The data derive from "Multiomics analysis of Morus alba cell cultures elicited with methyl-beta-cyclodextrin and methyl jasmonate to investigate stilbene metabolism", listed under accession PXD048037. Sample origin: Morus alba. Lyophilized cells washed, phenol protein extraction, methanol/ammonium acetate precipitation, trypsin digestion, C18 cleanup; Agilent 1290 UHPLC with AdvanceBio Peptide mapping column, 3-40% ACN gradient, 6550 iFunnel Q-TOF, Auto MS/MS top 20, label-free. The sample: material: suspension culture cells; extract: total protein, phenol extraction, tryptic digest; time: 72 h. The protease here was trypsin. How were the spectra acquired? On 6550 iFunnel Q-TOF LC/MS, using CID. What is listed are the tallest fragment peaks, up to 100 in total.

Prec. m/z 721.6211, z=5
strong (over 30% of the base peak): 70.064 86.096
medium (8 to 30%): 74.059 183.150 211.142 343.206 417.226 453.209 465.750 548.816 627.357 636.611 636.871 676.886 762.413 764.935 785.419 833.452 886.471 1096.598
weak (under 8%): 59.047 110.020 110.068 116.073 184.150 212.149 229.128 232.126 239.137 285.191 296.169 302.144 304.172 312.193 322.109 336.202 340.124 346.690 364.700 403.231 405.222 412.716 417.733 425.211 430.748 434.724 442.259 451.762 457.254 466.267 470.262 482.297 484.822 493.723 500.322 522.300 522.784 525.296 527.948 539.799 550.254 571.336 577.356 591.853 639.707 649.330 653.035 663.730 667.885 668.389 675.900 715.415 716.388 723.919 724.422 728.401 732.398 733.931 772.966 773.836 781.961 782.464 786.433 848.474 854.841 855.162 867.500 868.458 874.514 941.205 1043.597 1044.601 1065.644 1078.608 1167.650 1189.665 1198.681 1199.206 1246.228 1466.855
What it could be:
1. DSHIPVLAPLPIGFAVFVVHLATIPITGTGINPAR (very likely, 90%)
PTMs: none
Calculated mass: 3603.0341 Da
Intensity explained: 59%
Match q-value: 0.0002
From protein: Aquaporin PIP2-7 (L484_008370, W9RXC2)
Protein positions: 192-226
Ion assignments:
- P immonium, 70.064
- T immonium, 74.059
- L/I immonium, 86.096
- internal-IP-CO, 183.150
- internal-IP, 211.142
- y4²⁺, 229.128
- internal-TIP, 312.193
- b3-H2O, 322.109
- internal-VVH, 336.202
- b3, 340.124
- y3, 343.206
- y7²⁺, 364.700
- b8²⁺, 417.226
- a4, 425.211
- b4, 453.209
- y4, 457.254
- b9²⁺, 465.750
- internal-PITGT, 470.262
- b10²⁺, 522.300
- y11-H2O²⁺, 539.799
- y11²⁺, 548.816
- b5, 550.254
- y6, 627.357
- b6, 649.330
- y7, 728.401
- b7, 762.413
- b15²⁺, 764.935
- y8, 785.419
- b8, 833.452
- y9-H2O, 868.458
- y9, 886.471
- b10, 1043.597
- b10+i, 1044.601
- y11-H2O, 1078.608
- y11, 1096.598
- y23-NH3²⁺, 1167.650